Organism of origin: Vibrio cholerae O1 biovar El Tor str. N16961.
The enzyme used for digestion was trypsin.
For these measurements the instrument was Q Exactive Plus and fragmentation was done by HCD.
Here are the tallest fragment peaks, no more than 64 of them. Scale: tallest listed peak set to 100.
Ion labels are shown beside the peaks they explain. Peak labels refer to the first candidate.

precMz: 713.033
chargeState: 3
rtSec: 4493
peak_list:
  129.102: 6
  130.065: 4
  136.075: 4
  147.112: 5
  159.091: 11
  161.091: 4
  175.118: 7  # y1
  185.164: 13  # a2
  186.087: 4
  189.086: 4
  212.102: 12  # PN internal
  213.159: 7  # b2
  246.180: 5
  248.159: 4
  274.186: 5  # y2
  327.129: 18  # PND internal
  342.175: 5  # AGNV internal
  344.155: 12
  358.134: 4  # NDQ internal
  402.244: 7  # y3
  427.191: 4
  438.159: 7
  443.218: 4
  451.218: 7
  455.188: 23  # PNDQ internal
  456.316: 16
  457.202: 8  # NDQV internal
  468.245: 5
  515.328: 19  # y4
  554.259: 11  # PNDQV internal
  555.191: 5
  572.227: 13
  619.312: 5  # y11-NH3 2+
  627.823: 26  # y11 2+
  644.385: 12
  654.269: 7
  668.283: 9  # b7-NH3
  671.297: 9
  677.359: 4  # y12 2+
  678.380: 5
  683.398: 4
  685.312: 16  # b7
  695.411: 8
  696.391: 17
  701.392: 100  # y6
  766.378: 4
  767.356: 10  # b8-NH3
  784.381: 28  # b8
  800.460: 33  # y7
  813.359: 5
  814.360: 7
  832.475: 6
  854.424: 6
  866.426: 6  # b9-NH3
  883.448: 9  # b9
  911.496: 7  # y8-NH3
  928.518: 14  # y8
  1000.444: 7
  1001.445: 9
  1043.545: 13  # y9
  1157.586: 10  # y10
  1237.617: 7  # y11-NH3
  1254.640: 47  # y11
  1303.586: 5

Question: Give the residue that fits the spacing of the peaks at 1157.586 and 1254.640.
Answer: The spacing of 97.054 matches proline (P), whose residue mass is 97.053.

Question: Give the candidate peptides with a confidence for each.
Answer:
1. IVDDAGNVVPNDQVGELQVR (firm)

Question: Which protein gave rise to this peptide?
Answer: Long-chain-fatty-acid--CoA ligase (VC_1985, Q9KQL3), residues 391 to 410.

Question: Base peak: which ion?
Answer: m/z 701.392 = y6; the last 6 residues (GELQVR), charge 1+.

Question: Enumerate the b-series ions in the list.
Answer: b2, b7, b8 and b9.

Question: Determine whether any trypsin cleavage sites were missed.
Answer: No missed sites.